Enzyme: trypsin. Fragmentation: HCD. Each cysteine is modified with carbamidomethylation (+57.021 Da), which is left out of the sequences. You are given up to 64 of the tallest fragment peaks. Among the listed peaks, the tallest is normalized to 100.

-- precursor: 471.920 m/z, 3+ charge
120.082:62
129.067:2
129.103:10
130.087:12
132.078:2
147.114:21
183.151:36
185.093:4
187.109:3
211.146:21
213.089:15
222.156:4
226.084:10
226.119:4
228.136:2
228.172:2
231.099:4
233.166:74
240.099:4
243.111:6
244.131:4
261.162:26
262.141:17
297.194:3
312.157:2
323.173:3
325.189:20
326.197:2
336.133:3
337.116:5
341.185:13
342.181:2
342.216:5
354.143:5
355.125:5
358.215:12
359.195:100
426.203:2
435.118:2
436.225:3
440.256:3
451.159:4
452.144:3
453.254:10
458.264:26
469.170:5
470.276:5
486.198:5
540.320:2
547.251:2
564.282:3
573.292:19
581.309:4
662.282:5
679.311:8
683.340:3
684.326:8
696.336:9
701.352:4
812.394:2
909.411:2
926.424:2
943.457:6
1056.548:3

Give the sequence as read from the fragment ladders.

The 3+ precursor ion, m/z 471.920, has neutral mass 1412.738 Da.

y fragments, read from the C-terminus, starting with one water and one proton (19.018):
y1 147.114: +128.096 = K
y2 262.141: +115.027 = D
y3 359.195: +97.054 = P
y4 458.264: +99.069 = V
y5 573.292: +115.028 = D
y6 701.352: +128.060 = Q
y8 943.457: +242.105 = a gap that fits N + Q (order open)
y9 1056.548: +113.091 = L/I
Interval from the last y ion to the full peptide (MH+): 357.20 = a gap that this step does not resolve

b fragments, read from the N-terminus, starting with one proton (1.007):
b2 261.162: +260.155 = a gap that fits F + L/I (order open)
b3 358.215: +97.053 = P

These steps get as far as [260.155]PL[242.105]QDVPDK, leaving the gaps open. Leu and Ile weigh the same, so both are written L.

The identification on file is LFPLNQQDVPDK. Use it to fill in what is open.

Gap 260.155 -> LF (260.152)
Gap 242.105 -> NQ (242.102)
Total: 1412.730 Da calculated, 1412.738 Da from the precursor.

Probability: 99%
Matched peaks: imm(F) 120.082 | y1-H2O 129.103 | y1-NH3 130.087 | y1 147.114 | internal PL-CO 183.151 | internal PD-CO 185.093 | internal PL 211.146 | internal PD 213.089 | internal LN 228.136 | a2 233.166 | internal NQ 243.111 | y2-H2O 244.131 | b2 261.162 | y2 262.141 | internal DVP 312.157 | internal PLN 325.189 | y3-H2O 341.185 | b3 358.215 | y3 359.195 | y4-H2O 440.256 | y4 458.264 | internal NQQD 486.198 | y5 573.292 | internal PLNQQ 581.309 | y6-H2O 683.340 | y6-NH3 684.326 | internal PLNQQD 696.336 | y6 701.352 | y8-NH3 926.424 | y8 943.457 | y9 1056.548